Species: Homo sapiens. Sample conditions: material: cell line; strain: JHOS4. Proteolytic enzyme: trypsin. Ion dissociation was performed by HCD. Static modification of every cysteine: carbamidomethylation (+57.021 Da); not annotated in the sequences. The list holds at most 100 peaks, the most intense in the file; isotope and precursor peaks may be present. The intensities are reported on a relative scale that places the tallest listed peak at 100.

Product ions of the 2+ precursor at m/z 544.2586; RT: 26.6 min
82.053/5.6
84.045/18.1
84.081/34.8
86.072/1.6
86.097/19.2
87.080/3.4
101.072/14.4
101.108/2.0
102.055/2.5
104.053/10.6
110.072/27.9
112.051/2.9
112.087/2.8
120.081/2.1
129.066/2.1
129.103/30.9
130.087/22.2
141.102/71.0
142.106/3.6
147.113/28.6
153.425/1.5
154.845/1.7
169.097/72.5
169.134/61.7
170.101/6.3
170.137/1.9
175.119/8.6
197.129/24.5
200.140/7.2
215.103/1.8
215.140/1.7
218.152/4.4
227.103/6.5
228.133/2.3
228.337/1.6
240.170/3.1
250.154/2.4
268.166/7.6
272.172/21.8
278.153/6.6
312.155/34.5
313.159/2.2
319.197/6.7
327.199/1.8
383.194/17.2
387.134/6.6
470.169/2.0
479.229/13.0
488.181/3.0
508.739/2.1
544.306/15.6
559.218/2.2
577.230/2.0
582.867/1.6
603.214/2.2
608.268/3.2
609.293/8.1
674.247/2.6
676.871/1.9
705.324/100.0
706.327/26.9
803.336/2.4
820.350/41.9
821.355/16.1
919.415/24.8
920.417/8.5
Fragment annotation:
84.045: imm(E-H2O)
84.081: imm(K-NH3)
101.108: imm(K)
102.055: imm(E)
129.103: y1-H2O
130.087: y1-NH3
141.102: a2
142.106: a2 isotope
147.113: y1
169.097: b2
169.134: PV-CO internal
170.101: b2 isotope
170.137: PV-CO internal isotope
197.129: PV internal
200.140: y2-H2O
215.103: VD internal
218.152: y2
227.103: PE internal
240.170: a3
250.154: b3-H2O
268.166: b3
312.155: PVD internal
313.159: PVD internal isotope
319.197: y3
383.194: b4
387.134: PEC internal
479.229: y4
488.181: PECT internal
508.739: y9^2
559.218: PECTA internal
608.268: y5
609.293: b6
705.324: y6
706.327: y6 isotope
820.350: y7
821.355: y7 isotope
919.415: y8
920.417: y8 isotope
Candidate: APVDPECTAK
Confidence in the match: almost certain
Molecular formula: C45H74N12O17S
Precursor mass error: +1.0 ppm
Share of listed intensity explained: 81%
Bonds covered: 9 of 9
Protein match: Poly [ADP-ribose] polymerase 2 (PARP2, Q9UGN5)
Residues: 92-101